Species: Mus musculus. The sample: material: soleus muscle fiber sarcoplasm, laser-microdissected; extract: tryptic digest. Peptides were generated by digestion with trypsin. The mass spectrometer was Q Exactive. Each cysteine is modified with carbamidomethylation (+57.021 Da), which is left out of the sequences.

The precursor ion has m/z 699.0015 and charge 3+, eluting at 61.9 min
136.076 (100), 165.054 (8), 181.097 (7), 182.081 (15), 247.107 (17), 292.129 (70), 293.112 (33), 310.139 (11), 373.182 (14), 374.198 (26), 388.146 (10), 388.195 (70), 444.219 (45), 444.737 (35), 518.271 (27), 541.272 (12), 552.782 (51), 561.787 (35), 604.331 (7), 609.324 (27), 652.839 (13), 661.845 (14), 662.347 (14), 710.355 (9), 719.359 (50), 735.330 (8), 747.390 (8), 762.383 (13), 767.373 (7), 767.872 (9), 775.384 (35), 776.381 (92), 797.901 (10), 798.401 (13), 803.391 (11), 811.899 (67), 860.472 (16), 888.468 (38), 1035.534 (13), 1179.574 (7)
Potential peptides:
* RSEAPPHIFSISDNAYQY (0.99)
Modified residues: none
Calculated monoisotopic mass: 2093.9807 Da
Share of listed intensity explained: 89%
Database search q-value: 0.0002
Measured neutral mass: 2093.983 Da
Peptide ends: one end was not made by the enzyme
Annotation: 136.076 -> immonium Y, 776.381 -> b14^2, 292.129 -> y2-18, 388.195 -> b7^2, 811.899 -> b15^2, 552.782 -> b10-18^2, 719.359 -> b13^2, 444.219 -> b4, 888.468 -> b8, 444.737 -> b8^2, 775.384 -> b7, 561.787 -> b10^2, 293.112 -> y2-17, 609.324 -> b11-18^2, 518.271 -> b9^2, 860.472 -> a8, 182.081 -> y1, 662.347 -> b12^2 13C, 373.182 -> b3, 661.845 -> b12^2, 1035.534 -> b9, 652.839 -> b12-18^2, 541.272 -> b5, 803.391 -> b15-17^2, 310.139 -> y2, 388.146 -> int. SDNA, 710.355 -> b13-18^2, 767.872 -> b14-17^2, 747.390 -> a7, 767.373 -> b14-18^2